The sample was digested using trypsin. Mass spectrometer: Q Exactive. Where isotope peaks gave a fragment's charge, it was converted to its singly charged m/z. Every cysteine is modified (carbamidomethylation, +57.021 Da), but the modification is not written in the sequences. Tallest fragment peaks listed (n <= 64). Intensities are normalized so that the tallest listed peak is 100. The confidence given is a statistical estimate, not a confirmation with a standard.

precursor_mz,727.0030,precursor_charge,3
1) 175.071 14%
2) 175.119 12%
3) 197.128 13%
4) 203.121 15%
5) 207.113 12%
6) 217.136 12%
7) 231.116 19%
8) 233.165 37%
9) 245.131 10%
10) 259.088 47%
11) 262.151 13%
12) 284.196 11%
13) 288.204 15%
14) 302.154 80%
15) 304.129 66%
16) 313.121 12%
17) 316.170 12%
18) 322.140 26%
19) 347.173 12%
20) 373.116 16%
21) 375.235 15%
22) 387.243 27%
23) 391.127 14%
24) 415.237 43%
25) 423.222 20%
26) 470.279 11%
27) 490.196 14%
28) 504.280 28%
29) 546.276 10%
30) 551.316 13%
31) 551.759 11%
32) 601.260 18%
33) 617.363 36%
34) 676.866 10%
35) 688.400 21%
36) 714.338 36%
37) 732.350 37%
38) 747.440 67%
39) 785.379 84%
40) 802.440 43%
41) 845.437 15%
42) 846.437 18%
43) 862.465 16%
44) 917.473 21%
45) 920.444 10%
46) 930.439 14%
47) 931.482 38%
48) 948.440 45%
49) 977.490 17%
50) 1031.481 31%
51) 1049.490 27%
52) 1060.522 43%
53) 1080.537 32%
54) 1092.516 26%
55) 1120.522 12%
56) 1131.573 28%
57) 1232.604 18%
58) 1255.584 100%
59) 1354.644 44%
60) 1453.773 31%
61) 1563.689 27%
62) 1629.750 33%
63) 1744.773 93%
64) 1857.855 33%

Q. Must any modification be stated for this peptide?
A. Nope.

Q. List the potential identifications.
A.
  SSFIDGSMVYDDDPVKFEK: firm, 99%

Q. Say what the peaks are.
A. 175.07 b2, 304.13 b3-H2O, 322.14 b3, 391.13 int DGSM, 423.22 y3, 504.28 int VKFE, 551.32 y4, 747.44 y6, 845.44 y7-NH3, 862.47 y7, 977.49 y8, 1092.52 y9, 1255.58 y10, 1354.64 y11, 1629.75 y14, 1744.77 y15, 1857.86 y16

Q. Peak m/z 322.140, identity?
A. The signal at m/z 322.140 is annotated b3: the first 3 residues (SSF), charge 1+.

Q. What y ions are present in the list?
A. y3, y4, y6, y7, y8, y9, y10, y11, y14, y15 and y16.

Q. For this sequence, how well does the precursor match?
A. Referenced to the computed m/z of 727.0015, the error is +2.0 ppm.